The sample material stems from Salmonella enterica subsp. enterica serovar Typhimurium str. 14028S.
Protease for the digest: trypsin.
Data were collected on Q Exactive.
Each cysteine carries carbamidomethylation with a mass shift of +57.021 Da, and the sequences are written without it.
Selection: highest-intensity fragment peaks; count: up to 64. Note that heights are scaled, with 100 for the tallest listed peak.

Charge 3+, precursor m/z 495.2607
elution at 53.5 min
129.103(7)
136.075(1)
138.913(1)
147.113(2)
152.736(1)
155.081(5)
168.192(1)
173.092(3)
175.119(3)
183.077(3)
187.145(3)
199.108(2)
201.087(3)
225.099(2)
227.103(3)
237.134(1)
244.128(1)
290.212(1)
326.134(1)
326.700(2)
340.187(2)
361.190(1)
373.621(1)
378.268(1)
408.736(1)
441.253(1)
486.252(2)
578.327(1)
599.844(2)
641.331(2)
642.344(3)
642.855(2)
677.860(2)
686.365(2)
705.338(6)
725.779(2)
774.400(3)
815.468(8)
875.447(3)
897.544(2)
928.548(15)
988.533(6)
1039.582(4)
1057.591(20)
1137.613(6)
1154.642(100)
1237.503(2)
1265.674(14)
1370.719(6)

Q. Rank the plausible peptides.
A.
  EAEPEIYHAIRR: 99%

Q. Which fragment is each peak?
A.
- immonium Y, 136.075
- a2, 173.092
- y1, 175.119
- b2-H2O, 183.077
- int(EP-CO), 199.108
- b2, 201.087
- int(EP), 227.103
- y5^2, 326.700
- int(PEI), 340.187
- y10^2, 642.344
- y11^2, 677.860
- y6, 815.468
- y7, 928.548
- y8-H2O, 1039.582
- y8, 1057.591
- y9-NH3, 1137.613
- y9, 1154.642
- y10-H2O, 1265.674

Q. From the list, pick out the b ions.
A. b2.

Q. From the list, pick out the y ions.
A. y1, y5, y6, y7, y8, y9, y10 and y11.

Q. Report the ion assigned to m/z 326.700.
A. m/z 326.700, ion y5^2, the last 5 residues (HAIRR), charge 2+.